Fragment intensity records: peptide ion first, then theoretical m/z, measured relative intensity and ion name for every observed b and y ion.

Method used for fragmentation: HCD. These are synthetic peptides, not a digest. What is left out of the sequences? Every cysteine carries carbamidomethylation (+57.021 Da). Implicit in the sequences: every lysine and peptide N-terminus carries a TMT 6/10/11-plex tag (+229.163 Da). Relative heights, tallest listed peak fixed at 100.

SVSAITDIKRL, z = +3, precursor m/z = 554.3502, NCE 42
• 379.776=100 y4++
• 574.340=83 b4
• 323.234=65 y3++
• 903.498=44 b7
• 687.424=38 b5
• 503.303=35 b3
• 317.202=25 b1
• 416.271=21 b2
• 672.924=12 y10++
• 974.620=11 y6
• 623.390=10 y9++
• 1245.773=9 y9
• 132.102=8 y1
• 544.355=8 y7++
• 758.545=8 y4
• 288.203=7 y2
• 1087.704=7 y7
• 788.472=6 b6
• 579.874=5 y8++
• 437.290=4 y5++

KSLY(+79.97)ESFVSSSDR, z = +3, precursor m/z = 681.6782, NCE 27
• 934.958=100 b12++
• 175.119=78 y1
• 746.896=51 b8++
• 580.312=44 b5++
• 294.218=38 b1++
• 697.362=38 b7++
• 394.276=35 b3++
• 551.242=28 y5
• 337.734=27 b2++
• 623.828=24 b6++
• 650.310=24 y6
• 515.791=19 b4++
• 884.411=12 y8
• 797.379=11 y7
• 1013.453=10 y9
• 1456.599=9 y12
• 790.412=8 b9++
• 464.210=7 y4
• 1256.483=7 y10
• 1369.567=7 y11

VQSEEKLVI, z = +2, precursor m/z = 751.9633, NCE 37
• 636.882=100 b7++
• 686.416=80 b8++
• 580.340=75 b6++
• 329.239=54 b1
• 457.297=28 b2
• 802.414=23 b5
• 1174.688=21 y8
• 673.372=18 b4
• 701.512=17 y4
• 1046.630=16 y7
• 830.555=11 y5
• 544.329=9 b3
• 231.170=6 y2
• 959.597=6 y6

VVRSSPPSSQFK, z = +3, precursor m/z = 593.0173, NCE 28
• 510.290=100 y7++
• 379.740=84 b5++
• 523.344=65 y2
• 627.854=52 b10++
• 376.276=35 y1
• 724.907=26 y11++
• 922.520=26 y6
• 520.309=23 b8++
• 563.825=23 b9++
• 651.403=23 y3
• 738.435=23 y4
• 825.467=23 y5
• 1019.572=23 y7
• 336.224=19 b4++
• 701.388=19 b11++
• 292.708=16 b3++
• 476.793=16 b7++
• 329.239=13 b1
• 428.266=10 b6++
• 758.472=10 b5
• 553.806=6 y8++
• 461.763=3 y6++

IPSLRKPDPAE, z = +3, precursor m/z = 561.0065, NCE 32
• 669.883=100 y10++
• 316.150=50 y3
• 343.254=50 b1
• 683.435=50 b8++

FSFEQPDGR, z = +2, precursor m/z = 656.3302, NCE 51
• 232.140=100 y2
• 464.271=40 b2
• 175.119=33 y1
• 377.239=27 b1
• 611.339=15 b3
• 740.382=8 b4
• 444.220=5 y4
• 347.167=3 y3
• 572.279=2 y5

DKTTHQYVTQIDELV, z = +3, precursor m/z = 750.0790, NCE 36
• 666.869=100 b7++
• 585.338=94 b6++
• 716.403=85 b8++
• 521.308=55 b5++
• 830.957=37 b10++
• 945.012=32 b12++
• 766.927=29 b9++
• 231.170=25 y2
• 1009.533=11 b13++
• 345.197=8 b1
• 452.779=7 b4++
• 887.499=6 b11++
• 118.086=5 y1
• 1041.609=5 b5
• 904.550=4 b4
• 1169.668=3 b6

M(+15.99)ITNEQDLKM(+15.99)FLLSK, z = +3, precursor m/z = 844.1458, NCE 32
• 727.464=100 y8++
• 376.276=46 y1
• 463.308=37 y2
• 1077.508=36 b7
• 774.429=32 b9++
• 576.392=30 y3
• 970.550=29 y12++
• 689.476=24 y4
• 836.544=24 y5
• 377.206=23 b1
• 1021.074=18 y13++
• 490.290=14 b2
• 670.922=11 y7++
• 849.007=11 y10++
• 978.023=10 b12++
• 983.580=10 y6
• 1034.565=10 b13++
• 847.947=9 b10++
• 921.481=9 b11++
• 591.337=7 b3
• 784.978=7 y9++
• 913.529=5 y11++
• 705.380=3 b4